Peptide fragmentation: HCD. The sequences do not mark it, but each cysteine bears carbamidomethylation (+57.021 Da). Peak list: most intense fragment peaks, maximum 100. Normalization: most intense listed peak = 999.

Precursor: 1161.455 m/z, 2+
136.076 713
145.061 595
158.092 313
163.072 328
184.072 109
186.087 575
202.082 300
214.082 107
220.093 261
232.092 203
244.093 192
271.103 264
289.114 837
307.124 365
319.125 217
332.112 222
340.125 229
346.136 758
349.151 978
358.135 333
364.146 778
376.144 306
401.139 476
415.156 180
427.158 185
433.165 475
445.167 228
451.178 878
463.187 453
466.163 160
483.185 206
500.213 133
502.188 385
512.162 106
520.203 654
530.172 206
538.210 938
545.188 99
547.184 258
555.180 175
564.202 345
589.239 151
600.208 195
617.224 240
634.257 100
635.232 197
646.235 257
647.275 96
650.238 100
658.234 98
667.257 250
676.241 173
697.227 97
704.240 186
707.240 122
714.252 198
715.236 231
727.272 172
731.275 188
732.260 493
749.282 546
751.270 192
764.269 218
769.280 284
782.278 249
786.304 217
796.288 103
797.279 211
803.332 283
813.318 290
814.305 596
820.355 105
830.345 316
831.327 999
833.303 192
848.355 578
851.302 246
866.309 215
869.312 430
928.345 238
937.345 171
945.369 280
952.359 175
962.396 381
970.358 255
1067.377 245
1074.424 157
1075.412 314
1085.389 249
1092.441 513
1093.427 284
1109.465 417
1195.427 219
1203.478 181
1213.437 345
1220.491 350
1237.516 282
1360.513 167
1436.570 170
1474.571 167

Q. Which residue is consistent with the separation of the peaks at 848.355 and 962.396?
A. The match is asparagine (N): gap 114.041, residue mass 114.043.

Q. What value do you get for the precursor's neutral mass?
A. The expression (m/z − 1.00728) × 2 evaluates to 2320.895 Da.

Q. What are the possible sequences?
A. NAYNGNDVNFQDTSDESSGSGSG (99%)

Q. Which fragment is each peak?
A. 163.072 (y2 +SG), 220.093 (y3 +G), 307.124 (y4 +S), 364.146 (y5 +G), 451.178 (y6 +S), 538.210 (y7 +S), 667.257 (y8 +E), 782.278 (y9 +D), 869.312 (y10 +S), 970.358 (y11 +T), 1085.389 (y12 +D), 1213.437 (y13 +Q), 1360.513 (y14 +F), 1474.571 (y15 +N), 186.087 (b2 +NA), 349.151 (b3 +Y), 463.187 (b4 +N), 634.257 (b6 +GN), 749.282 (b7 +D), 848.355 (b8 +V), 962.396 (b9 +N), 1109.465 (b10 +F), 1237.516 (b11 +Q), 145.061 (y2-H2O), 202.082 (y3-H2O), 289.114 (y4-H2O), 346.136 (y5-H2O), 433.165 (y6-H2O), 520.203 (y7-H2O), 764.269 (y9-H2O), 851.302 (y10-H2O), 952.359 (y11-H2O), 1067.377 (y12-H2O), 1195.427 (y13-H2O), 617.224 (b6-NH3), 731.275 (b7-H2O), 732.260 (b7-NH3), 830.345 (b8-H2O), 831.327 (b8-NH3), 945.369 (b9-NH3), 1092.441 (b10-NH3), 1220.491 (b11-NH3), 1436.570 (b13-NH3), 158.092 (a2), 820.355 (a8), 214.082 (int SSG-H2O), 232.092 (int SSG), 244.093 (int QD), 319.125 (int SSGS), 401.139 (int NGND), 136.076 (imm Y)